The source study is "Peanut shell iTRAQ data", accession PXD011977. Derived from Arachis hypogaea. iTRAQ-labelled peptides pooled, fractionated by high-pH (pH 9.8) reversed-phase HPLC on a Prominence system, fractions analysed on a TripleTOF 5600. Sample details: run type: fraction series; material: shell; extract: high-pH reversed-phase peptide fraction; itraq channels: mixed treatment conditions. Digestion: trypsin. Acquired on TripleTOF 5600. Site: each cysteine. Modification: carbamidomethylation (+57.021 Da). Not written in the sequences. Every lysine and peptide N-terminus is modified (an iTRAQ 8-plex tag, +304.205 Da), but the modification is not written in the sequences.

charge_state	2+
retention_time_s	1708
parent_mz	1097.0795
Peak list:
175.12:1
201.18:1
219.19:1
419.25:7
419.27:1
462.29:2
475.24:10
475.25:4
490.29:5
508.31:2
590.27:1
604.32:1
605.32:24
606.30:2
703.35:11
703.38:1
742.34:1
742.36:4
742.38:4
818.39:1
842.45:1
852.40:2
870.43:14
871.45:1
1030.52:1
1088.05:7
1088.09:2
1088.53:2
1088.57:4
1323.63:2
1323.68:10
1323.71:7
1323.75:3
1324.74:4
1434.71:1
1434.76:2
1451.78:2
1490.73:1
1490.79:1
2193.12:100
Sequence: NAN[+0.9840]HQPPVLVDLDWNR (0.99)
Molecular formula: C90[13C]7H149N28[15N]O29; Theoretical neutral mass: 2192.1281 Da; Explained intensity: 41%; Order taken from the database: P6-V8, L9-V10, W14-N15
Assigned peaks: {"175.12": "y(1)", "419.25": "b(1)", "462.29": "a(2)", "475.24": "y(3)", "490.29": "b(2)", "590.27": "y(4)", "605.32": "b(3)", "703.35": "y(5)", "742.38": "b(4)", "818.39": "y(6)", "870.43": "b(5)", "1030.52": "y(8)", "1088.05": "precursor-H2O++", "1088.57": "precursor-NH3++", "1323.71": "y(11)", "1434.71": "y(12)-NH3", "1451.78": "y(12)", "1490.79": "b(11)"}